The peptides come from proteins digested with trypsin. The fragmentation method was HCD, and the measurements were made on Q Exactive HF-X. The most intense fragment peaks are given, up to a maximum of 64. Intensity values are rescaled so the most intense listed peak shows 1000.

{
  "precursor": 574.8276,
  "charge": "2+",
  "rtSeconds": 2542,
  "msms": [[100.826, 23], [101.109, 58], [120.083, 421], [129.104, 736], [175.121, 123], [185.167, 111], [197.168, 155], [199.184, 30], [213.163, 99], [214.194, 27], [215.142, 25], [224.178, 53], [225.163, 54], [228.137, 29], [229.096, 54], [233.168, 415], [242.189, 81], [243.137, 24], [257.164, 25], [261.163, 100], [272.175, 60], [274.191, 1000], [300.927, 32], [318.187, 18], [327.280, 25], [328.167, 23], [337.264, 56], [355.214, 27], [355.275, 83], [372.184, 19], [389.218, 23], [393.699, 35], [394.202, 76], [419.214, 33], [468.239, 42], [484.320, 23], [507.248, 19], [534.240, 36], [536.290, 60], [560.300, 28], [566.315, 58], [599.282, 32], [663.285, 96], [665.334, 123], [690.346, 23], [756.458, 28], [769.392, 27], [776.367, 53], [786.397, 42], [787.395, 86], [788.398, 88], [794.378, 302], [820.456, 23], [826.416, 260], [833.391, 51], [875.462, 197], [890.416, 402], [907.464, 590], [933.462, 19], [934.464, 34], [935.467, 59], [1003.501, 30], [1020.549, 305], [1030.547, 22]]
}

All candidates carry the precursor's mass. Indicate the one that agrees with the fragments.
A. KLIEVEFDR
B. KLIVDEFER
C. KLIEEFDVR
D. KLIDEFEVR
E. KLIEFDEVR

The peptide is KLIEEFDVR (C). The matched b and y ions number 8 for A, 6 for B, 12 for C, 8 for D and 10 for E.

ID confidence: confident, 99%
Annotation: 175.12: y1 +R; 274.19: y2 +V; 389.22: y3 +D; 536.29: y4 +F; 665.33: y5 +E; 794.38: y6 +E; 907.46: y7 +I; 1020.55: y8 +L; 242.19: b2 +KL; 355.28: b3 +I; 484.32: b4 +E; 875.46: b7 +EFD; 257.16: y2-NH3; 776.37: y6-H2O; 224.18: b2-H2O; 225.16: b2-NH3; 337.26: b3-H2O; 101.11: a1; 214.19: a2; 327.28: a3; 566.32: precursor-NH3^2+; 215.14: internal IE-CO; 243.14: internal IE; 372.18: internal IEE; 120.08: imm. F
Apparently also in the isolation window: FLGGIEDM(ox)PR (2+, m/z 575.79): 261.16: b2; 272.18: y2; 318.19: b3; 419.21: y3; 534.24: y4; 663.29: y5; 833.39: y7; 890.42: y8; 1003.50: y9